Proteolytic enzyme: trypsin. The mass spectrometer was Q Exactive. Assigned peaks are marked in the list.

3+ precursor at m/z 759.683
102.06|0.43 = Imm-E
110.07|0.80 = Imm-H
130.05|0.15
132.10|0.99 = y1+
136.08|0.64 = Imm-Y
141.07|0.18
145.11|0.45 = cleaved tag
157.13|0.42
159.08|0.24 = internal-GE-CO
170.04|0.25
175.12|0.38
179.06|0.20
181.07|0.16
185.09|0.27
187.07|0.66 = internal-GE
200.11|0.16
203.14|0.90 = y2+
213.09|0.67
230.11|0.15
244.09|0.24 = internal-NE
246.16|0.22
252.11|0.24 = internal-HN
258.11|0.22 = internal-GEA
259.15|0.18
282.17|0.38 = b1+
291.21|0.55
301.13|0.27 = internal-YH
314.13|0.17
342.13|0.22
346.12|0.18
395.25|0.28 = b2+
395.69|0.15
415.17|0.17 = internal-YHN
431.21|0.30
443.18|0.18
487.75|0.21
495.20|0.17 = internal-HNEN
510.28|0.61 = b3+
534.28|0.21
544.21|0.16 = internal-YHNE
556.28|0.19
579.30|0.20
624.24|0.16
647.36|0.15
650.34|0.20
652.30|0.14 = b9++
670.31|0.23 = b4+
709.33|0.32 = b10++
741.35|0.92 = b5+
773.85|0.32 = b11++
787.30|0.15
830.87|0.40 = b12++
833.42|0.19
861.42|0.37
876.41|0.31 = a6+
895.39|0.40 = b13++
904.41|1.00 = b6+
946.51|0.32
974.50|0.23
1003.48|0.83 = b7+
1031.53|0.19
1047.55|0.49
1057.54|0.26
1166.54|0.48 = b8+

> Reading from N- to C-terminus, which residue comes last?
Leucine or isoleucine, i.e. L/I.

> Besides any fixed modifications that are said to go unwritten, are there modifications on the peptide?
Yes, the peptide carries an iTRAQ 4-plex tag on the N-terminus and carbamidomethylation on C4.

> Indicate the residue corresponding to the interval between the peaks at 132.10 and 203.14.
With a residue mass of 71.04, alanine (A) matches the gap of 71.04.

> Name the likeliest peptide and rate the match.
[iTRAQ4plex]-HIDC[Carbamidomethyl]AYVYHNENEVGEAI
Confidence in the match: very high

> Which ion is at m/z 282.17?
The identity of the m/z 282.17 peak is b1+: the first residue (H), charge 1+.